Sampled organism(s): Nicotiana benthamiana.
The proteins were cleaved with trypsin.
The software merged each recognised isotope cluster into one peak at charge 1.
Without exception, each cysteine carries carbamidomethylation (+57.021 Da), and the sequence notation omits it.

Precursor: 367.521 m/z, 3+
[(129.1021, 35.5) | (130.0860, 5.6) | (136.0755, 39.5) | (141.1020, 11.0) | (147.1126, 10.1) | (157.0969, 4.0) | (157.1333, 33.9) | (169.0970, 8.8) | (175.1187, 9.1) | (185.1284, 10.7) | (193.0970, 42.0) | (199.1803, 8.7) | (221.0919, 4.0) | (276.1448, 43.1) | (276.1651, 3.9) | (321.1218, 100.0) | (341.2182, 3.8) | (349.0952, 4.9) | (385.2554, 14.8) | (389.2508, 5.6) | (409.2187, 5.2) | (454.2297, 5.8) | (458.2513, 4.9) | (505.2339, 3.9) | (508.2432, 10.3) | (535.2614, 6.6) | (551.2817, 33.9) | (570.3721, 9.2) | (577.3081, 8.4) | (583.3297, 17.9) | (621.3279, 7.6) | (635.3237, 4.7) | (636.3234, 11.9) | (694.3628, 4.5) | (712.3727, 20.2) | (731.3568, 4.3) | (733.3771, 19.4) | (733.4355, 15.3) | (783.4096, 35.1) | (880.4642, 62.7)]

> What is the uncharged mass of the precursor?
The calculation (m/z − 1.00728) × 3 returns 1099.541 Da.

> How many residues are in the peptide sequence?
Peptide length = 10 residues.

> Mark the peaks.
175.12: y1 | 276.17: y2 | 389.25: y3 | 583.33: y5 | 712.37: y6 | 783.41: y7 | 880.46: y8 | 221.09: b2 | 694.36: y6-H2O | 193.10: a2 | 409.22: GHIT internal | 136.08: immonium Y

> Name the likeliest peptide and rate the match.
1) GYPAEGHITR: 99%

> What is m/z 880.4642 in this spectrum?
Ion y8 is the peak at m/z 880.4642: the last 8 residues (PAEGHITR), charge 1+.

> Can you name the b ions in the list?
b2.

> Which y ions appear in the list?
y1, y2, y3, y5, y6, y7 and y8.